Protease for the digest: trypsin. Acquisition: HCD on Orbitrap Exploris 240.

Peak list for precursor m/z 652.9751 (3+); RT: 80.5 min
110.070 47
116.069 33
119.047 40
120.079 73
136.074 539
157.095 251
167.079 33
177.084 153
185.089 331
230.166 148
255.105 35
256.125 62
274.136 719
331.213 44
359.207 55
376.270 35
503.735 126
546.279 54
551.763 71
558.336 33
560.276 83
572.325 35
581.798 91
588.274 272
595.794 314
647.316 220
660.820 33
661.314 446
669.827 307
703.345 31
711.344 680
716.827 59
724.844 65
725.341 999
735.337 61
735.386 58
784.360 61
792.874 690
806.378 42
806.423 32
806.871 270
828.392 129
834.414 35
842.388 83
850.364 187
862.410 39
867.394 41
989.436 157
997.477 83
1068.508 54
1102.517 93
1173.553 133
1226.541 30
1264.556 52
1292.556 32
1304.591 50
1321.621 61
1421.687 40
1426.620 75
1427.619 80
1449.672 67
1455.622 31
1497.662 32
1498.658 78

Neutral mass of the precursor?
1955.903 Da. Working: subtract the proton mass 1.00728 from the m/z, then multiply by 3.

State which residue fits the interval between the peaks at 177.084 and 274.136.
Gap 97.052: proline (P), residue mass 97.053.

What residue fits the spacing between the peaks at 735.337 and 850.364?
Subtraction gives 115.027, which matches the residue mass of aspartate (D) (115.027).

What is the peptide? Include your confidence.
[TMT6plex]-ENDFDRLAMQYAPSA
Certainty: high, 99%
Close rivals: none close

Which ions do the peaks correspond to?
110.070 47 unassigned
116.069 33 unassigned
119.047 40 unassigned
120.079 73 Imm-F
136.074 539 Imm-Y
157.095 251 internal PS-CO
167.079 33 internal PS-H2O
177.084 153 y2
185.089 331 internal PS
230.166 148 cleaved tag
255.105 35 unassigned
256.125 62 y3-H2O
274.136 719 y3
331.213 44 a1
359.207 55 b1
376.270 35 unassigned
503.735 126 b6^2+
546.279 54 unassigned
551.763 71 b7-NH3^2+
558.336 33 unassigned
560.276 83 b7^2+
572.325 35 unassigned
581.798 91 unassigned
588.274 272 b3
595.794 314 b8^2+
647.316 220 unassigned
660.820 33 unassigned
661.314 446 b9^2+
669.827 307 unassigned
703.345 31 unassigned
711.344 680 unassigned
716.827 59 b10-NH3^2+
724.844 65 unassigned
725.341 999 b10^2+
735.337 61 b4
735.386 58 unassigned
784.360 61 unassigned
792.874 690 unassigned
806.378 42 unassigned
806.423 32 unassigned
806.871 270 b11^2+
828.392 129 unassigned
834.414 35 unassigned
842.388 83 b12^2+
850.364 187 b5
862.410 39 unassigned
867.394 41 unassigned
989.436 157 b6-NH3
997.477 83 unassigned
1068.508 54 unassigned
1102.517 93 b7-NH3
1173.553 133 b8-NH3
1226.541 30 unassigned
1264.556 52 unassigned
1292.556 32 unassigned
1304.591 50 b9-NH3
1321.621 61 b9
1421.687 40 a10
1426.620 75 unassigned
1427.619 80 unassigned
1449.672 67 b10
1455.622 31 unassigned
1497.662 32 unassigned
1498.658 78 unassigned

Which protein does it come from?
Coatomer subunit epsilon (Cope, O89079), residues 294 to 308.

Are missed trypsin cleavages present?
The enzyme failed to cut after R6, giving a count of 1.

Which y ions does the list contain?
y2 and y3.